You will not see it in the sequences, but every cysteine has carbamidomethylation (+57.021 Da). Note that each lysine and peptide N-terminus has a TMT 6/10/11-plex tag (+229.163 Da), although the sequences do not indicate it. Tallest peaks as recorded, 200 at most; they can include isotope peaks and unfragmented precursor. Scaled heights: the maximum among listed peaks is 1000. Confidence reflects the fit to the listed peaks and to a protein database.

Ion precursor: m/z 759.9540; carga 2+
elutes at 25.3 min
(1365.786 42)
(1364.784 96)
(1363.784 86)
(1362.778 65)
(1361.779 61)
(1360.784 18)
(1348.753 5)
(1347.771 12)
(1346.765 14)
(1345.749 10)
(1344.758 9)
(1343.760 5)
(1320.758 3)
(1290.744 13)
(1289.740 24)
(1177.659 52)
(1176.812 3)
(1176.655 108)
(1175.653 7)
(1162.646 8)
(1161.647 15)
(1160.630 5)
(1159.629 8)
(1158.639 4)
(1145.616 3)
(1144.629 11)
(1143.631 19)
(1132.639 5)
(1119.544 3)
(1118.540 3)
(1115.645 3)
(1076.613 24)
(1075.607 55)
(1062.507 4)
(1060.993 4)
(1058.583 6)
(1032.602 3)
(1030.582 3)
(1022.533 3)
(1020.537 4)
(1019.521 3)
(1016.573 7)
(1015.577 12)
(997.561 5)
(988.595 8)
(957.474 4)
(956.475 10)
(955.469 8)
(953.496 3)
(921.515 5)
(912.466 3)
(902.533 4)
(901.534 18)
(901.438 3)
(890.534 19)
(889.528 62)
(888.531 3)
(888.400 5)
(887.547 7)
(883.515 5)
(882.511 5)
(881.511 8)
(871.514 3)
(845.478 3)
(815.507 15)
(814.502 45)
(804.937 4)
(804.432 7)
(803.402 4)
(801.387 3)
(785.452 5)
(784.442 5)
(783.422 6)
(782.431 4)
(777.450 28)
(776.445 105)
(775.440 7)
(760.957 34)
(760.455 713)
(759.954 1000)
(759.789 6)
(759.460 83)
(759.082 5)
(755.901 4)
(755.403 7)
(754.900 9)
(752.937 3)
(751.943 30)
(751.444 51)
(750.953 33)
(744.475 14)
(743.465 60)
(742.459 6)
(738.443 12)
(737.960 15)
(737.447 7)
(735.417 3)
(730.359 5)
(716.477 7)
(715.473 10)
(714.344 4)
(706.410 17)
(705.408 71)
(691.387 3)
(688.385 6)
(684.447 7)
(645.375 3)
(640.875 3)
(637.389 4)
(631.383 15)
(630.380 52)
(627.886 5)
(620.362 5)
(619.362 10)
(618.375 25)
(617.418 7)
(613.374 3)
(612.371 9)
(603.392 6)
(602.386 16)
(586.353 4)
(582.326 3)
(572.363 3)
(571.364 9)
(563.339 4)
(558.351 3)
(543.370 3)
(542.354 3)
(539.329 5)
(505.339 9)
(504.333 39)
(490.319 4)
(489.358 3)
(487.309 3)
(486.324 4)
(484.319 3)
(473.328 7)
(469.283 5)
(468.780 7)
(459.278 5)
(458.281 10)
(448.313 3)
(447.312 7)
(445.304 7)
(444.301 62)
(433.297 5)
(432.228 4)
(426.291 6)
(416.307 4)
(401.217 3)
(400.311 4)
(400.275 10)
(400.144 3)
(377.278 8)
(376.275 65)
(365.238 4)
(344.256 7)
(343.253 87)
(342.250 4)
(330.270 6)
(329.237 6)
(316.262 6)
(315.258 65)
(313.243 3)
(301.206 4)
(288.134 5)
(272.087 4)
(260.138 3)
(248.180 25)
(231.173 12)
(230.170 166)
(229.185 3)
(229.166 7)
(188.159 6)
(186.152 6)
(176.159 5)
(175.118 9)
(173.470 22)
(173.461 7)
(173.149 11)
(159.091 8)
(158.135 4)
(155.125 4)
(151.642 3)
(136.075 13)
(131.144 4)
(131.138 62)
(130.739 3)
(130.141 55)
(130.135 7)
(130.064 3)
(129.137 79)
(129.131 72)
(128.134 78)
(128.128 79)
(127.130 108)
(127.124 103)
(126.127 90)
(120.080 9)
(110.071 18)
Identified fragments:
- 376.275: y1
- 504.333: y2
- 618.375: y3
- 705.408: y4
- 776.445: y5
- 889.528: y6
- 1075.607: y7
- 1176.655: y8
- 343.253: b1
- 444.301: b2
- 630.380: b3
- 743.465: b4
- 814.502: b5
- 901.534: b6
- 1015.577: b7
- 1143.631: b8
- 486.324: y2-H2O
- 487.309: y2-NH3
- 688.385: y4-NH3
- 871.514: y6-H2O
- 1058.583: y7-NH3
- 1158.639: y8-H2O
- 1159.629: y8-NH3
- 426.291: b2-H2O
- 612.371: b3-H2O
- 997.561: b7-H2O
- 315.258: a1
- 416.307: a2
- 602.386: a3
- 715.473: a4
- 1115.645: a8
- 750.953: prec-H2O++
- 751.444: prec-NH3++
- 759.954: prec++
- 260.138: int. TW-CO
- 288.134: int. TW
- 401.217: int. TWL
- 159.091: imm(W)
- 230.170: whole tag
- 126.127: reporter
- 127.124: reporter
- 127.130: reporter
- 128.128: reporter
- 128.134: reporter
- 129.131: reporter
- 129.137: reporter
- 130.135: reporter
- 130.141: reporter
- 131.138: reporter
- 131.144: reporter
- 231.173: whole tag 13C
- 316.262: a1 13C
- 344.256: b1 13C
- 377.278: y1 13C
- 445.304: b2 13C
- 505.339: y2 13C
- 603.392: a3 13C
- 613.374: b3-H2O 13C
- 631.383: b3 13C
- 706.410: y4 13C
- 716.477: a4 13C
- 744.475: b4 13C
- 751.943: prec-NH3++ 13C
- 760.455: prec++ 13C
- 760.957: prec++ 13C2
- 777.450: y5 13C
- 815.507: b5 13C
- 890.534: y6 13C
- 902.533: b6 13C
- 1016.573: b7 13C
- 1076.613: y7 13C
- 1144.629: b8 13C
- 1160.630: y8-NH3 13C
- 1177.659: y8 13C
Candidates:
- ITWLASNQK	0.99
Modifications: only the fixed ones | Elemental formula: C64[13C]8H117N15[15N]2O18 | Theoretical neutral mass: 1517.8972 Da | Precursor error: -2.4 ppm | Matched intensity: 78% | Bonds covered: 8 of 8 | Protein: glutamate--tRNA ligase (CTHT_0024950, G0S5P0) | Residues: 534-542 | Species: Chaetomium thermophilum | Observed mass: 1517.893 Da | Order taken from the database: none

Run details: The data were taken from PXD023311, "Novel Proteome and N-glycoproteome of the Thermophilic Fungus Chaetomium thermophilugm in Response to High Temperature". The sample was taken from Thermochaetoides thermophila. Recorded for this sample: strain: CGMCC 3.17990; material: mycelium; medium: CCM medium; time: 3 days growth; temperature: 30, 50 and 55 °C mixed in one TMT set; fraction: 14. Proteins were cut into peptides with trypsin. Acquisition: HCD on Q Exactive Plus.